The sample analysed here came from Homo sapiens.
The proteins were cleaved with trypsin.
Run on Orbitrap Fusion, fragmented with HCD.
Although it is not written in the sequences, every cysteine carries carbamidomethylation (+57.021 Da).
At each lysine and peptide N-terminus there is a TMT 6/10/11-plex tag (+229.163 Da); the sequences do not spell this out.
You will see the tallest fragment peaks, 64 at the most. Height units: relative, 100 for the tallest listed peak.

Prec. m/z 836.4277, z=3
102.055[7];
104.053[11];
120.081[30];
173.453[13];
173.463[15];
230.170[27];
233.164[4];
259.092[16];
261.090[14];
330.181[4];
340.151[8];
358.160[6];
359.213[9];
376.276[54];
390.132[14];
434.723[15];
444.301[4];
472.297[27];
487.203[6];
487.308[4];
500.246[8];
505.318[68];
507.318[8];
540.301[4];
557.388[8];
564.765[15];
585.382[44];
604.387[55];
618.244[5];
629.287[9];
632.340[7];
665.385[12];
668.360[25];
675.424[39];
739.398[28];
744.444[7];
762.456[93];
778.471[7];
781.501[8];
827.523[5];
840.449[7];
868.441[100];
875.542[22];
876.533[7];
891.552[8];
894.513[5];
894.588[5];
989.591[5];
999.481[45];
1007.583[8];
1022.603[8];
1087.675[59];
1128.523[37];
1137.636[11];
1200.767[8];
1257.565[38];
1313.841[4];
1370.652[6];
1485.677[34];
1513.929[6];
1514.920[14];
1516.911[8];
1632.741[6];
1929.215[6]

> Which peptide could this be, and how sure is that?
FYQAEMEELDFISAVEK - 99%

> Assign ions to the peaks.
ion	m/z
imm. E	102.055
imm. M	104.053
imm. F	120.081
cleaved tag	230.170
internal-EE	259.092
internal-EM	261.090
internal-ELD-18	340.151
internal-ELD	358.160
y1	376.276
internal-EME	390.132
internal-EELD	487.203
y2-18	487.308
y2	505.318
b2	540.301
y3	604.387
b3	668.360
y4	675.424
b4	739.398
y5-18	744.444
y5	762.456
a5	840.449
b5	868.441
y6	875.542
b6	999.481
y7	1022.603
b7	1128.523
y8	1137.636
b8	1257.565
b9	1370.652
b10	1485.677
b11	1632.741
Likely interfering peptide: ELLPVLISAMK/2 at m/z 836.52, with b2 472.297, y2 507.318, b3 585.382, y4 665.385, y5 778.471, b5 781.501, y6 891.552, b6 894.588, y8 1087.675, y9 1200.767, y10 1313.841